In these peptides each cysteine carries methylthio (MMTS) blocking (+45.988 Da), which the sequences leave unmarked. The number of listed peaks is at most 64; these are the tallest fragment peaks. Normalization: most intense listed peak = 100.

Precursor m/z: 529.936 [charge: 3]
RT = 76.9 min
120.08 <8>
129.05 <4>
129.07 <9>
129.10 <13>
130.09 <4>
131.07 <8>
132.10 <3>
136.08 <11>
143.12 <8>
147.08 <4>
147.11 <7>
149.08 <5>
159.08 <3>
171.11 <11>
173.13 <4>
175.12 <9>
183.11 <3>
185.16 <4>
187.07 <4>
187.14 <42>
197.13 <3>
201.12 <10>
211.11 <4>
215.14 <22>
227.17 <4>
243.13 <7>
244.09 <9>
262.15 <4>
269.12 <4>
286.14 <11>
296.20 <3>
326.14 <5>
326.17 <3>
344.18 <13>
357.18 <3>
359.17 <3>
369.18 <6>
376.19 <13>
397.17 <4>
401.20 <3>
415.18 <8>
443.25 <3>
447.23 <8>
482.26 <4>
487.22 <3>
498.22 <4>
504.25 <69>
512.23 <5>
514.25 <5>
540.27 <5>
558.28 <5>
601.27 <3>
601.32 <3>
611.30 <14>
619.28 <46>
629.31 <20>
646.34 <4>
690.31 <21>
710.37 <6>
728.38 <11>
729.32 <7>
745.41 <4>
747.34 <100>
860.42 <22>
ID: TLEVDAVIGADGANSR, near certain, 99%
PTMs: none | Molecular formula: C65H110N20O26 | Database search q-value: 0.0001
Peak assignments:
ion	m/z
y1	175.12
y2	262.15
y3	376.19
y4	447.23
y5	504.25
y6	619.28
y7	690.31
y8	747.34
y9	860.42
b2	215.14
b3	344.18
b4	443.25
b5	558.28
b6	629.31
b7	728.38
y3-17	359.17
y5-17	487.22
y6-18	601.27
b2-18	197.13
b3-18	326.17
b5-18	540.27
b6-18	611.30
b7-18	710.37
a2	187.14
a6	601.32
internal GA	129.07
internal AV-28	143.12
internal DA-28	159.08
internal AV	171.11
internal DA	187.07
internal LE	243.13
internal GAD	244.09
internal VDA	286.14
internal IGAD	357.18
internal EVDA	415.18

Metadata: Taxon: Marchantia polymorpha. enzyme=trypsin. Spectra were acquired by HCD fragmentation; the instrument was Orbitrap Exploris 480.